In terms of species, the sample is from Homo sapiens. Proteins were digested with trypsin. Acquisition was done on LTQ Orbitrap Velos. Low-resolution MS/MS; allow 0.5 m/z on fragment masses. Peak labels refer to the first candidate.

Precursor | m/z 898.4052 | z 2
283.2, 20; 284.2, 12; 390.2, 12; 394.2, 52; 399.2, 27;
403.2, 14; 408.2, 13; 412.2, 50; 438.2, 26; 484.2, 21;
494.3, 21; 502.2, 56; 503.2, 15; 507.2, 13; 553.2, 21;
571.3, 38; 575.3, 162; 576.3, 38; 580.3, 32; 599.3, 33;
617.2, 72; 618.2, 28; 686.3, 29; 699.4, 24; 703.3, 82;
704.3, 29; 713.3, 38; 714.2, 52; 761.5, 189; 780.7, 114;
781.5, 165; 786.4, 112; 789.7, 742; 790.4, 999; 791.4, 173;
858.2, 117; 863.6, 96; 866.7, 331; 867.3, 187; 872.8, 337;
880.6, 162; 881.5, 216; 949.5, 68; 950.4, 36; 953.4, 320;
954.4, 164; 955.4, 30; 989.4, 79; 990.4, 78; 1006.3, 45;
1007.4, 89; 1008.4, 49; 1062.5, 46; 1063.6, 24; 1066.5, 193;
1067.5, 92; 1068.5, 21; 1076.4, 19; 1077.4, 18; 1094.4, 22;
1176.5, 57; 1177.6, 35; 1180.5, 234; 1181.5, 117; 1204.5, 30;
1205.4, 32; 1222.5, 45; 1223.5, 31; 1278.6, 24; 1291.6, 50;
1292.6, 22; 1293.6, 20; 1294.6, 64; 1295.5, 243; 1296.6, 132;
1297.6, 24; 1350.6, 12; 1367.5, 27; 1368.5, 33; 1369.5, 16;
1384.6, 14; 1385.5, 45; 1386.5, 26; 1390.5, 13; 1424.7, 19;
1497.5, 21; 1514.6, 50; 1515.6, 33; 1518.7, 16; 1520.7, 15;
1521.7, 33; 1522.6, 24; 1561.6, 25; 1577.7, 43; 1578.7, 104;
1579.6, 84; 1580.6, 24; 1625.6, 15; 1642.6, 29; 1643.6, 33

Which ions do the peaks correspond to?
283.2 -> y2; 394.2 -> y3-H2O; 412.2 -> y3; 484.2 -> b5-H2O; 502.2 -> b5; 503.2 -> b5 13C; 575.3 -> y4; 576.3 -> y4 13C; 599.3 -> b6-NH3; 686.3 -> y5-NH3; 703.3 -> y5; 704.3 -> y5 13C; 713.3 -> b7-NH3; 789.7 -> y13++; 790.4 -> y6; 791.4 -> y6 13C; 953.4 -> y7; 954.4 -> y7 13C; 989.4 -> b9-NH3; 1006.3 -> b9; 1066.5 -> y8; 1067.5 -> y8 13C; 1076.4 -> b10-NH3; 1180.5 -> y9; 1181.5 -> y9 13C; 1204.5 -> b11-NH3; 1294.6 -> y10; 1367.5 -> b12-NH3; 1384.6 -> b12; 1577.7 -> y13

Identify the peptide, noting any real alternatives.
AM[Oxidation]GPENNLYSQYEQK[Label:13C(6)15N(2)] (confidence 0.99)

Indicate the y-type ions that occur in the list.
y2, y3, y4, y5, y6, y7, y8, y9, y10 and y13.